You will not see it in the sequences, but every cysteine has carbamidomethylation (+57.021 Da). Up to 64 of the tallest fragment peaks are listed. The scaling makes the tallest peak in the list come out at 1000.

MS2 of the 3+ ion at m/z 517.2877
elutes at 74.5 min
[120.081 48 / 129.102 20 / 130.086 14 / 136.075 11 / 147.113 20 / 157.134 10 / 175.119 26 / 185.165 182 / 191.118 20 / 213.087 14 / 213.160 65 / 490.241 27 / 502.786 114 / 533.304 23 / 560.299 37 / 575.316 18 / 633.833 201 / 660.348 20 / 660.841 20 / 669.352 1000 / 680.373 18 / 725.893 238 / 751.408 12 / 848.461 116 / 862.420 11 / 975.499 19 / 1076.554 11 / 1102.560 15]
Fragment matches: y1 +R (175.119), y5 (533.304), y6 +F (680.373), y7 +A (751.408), y8 +P (848.461), y9++ +R (502.786), y10++ +D (560.299), y11++ +F (633.833), y12++ +A (669.352), y13++ +L (725.893), b2 +VL (213.160), y10-NH3 (1102.560), y12-H2O++ (660.348), y12-NH3++ (660.841), a2 (185.165), int(AFDR) (490.241), Imm-F (120.081)
Suggested sequence: VLAFDRPAFGLTSR
Certainty: secure
Close rivals: none in contention
Theoretical neutral mass: 1548.8413 Da
Error: +0.0 ppm
Explained intensity: 93%
Bonds covered: 10 of 13
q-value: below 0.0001
Protein match: AB hydrolase-1 domain-containing protein (KIW84_052192, A0A9D4WPN5)
Protein positions: 153-166
Taxon: Pisum sativum
Residues whose order the peaks leave open: G10-S13

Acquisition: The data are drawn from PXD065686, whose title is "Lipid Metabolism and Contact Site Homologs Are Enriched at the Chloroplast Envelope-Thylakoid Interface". Organism of origin: Lathyrus oleraceus. The sample: material: chloroplast membrane fraction; extract: sucrose gradient membrane fraction, in-gel tryptic digest. Protease for the digest: trypsin. MS used: Orbitrap Eclipse.